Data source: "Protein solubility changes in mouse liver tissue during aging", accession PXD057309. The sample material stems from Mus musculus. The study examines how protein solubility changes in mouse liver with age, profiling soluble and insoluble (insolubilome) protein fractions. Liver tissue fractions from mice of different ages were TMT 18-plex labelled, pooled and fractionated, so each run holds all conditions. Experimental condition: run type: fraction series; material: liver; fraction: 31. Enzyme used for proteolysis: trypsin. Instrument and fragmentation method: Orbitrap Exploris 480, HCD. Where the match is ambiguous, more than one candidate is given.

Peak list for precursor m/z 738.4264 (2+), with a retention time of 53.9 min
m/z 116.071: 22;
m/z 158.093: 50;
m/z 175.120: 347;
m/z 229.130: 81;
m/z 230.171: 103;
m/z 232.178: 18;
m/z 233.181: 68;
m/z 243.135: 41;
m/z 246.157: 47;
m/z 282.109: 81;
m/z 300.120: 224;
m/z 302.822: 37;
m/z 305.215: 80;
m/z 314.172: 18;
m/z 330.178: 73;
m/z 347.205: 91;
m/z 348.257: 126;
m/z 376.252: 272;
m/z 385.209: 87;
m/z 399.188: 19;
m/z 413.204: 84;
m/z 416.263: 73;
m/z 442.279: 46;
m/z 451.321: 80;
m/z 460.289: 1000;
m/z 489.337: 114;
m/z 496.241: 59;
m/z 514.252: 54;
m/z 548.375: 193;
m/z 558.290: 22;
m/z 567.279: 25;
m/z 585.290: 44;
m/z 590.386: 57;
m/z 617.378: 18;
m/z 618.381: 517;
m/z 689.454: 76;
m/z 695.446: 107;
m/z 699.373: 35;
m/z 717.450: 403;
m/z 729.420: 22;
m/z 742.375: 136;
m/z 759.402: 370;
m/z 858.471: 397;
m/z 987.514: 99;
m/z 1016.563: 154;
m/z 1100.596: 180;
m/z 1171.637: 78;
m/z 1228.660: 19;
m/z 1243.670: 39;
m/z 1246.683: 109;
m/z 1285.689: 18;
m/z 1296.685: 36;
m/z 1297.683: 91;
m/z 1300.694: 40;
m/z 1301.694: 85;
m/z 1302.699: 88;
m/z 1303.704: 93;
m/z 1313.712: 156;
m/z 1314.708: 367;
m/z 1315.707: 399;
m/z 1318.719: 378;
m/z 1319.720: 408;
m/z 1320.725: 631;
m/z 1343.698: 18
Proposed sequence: (+304.21)-ALEVPSDITAR
Reliability: 99%
PTMs: a TMTpro tag on the N-terminus
Monoisotopic mass: 1474.8316 Da
Precursor mass error: +4.5 ppm
Matched intensity: 57%
Cleavages seen: 8 of 10
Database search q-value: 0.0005
Precursor neutral mass: 1474.838 Da
Order not shown by the fragments: P5-D7
Fragment matches:
- y(1)-NH3, 158.093
- y(1), 175.120
- y(2)-NH3, 229.130
- int LE, 243.135
- y(2), 246.157
- int PSD-H2O, 282.109
- int PSD, 300.120
- whole tag, 305.215
- y(3)-NH3, 330.178
- y(3), 347.205
- a(1), 348.257
- b(1), 376.252
- int VPSD, 399.188
- int EVPS, 413.204
- y(4)-H2O, 442.279
- y(4), 460.289
- b(2), 489.337
- int PSDIT, 514.252
- y(5)-NH3, 558.290
- int PSDITA, 585.290
- a(3), 590.386
- b(3), 618.381
- a(4), 689.454
- b(4), 717.450
- prec-H2O++, 729.420
- y(7)-NH3, 742.375
- y(7), 759.402
- y(8), 858.471
- y(9), 987.514
- b(7), 1016.563
- y(10), 1100.596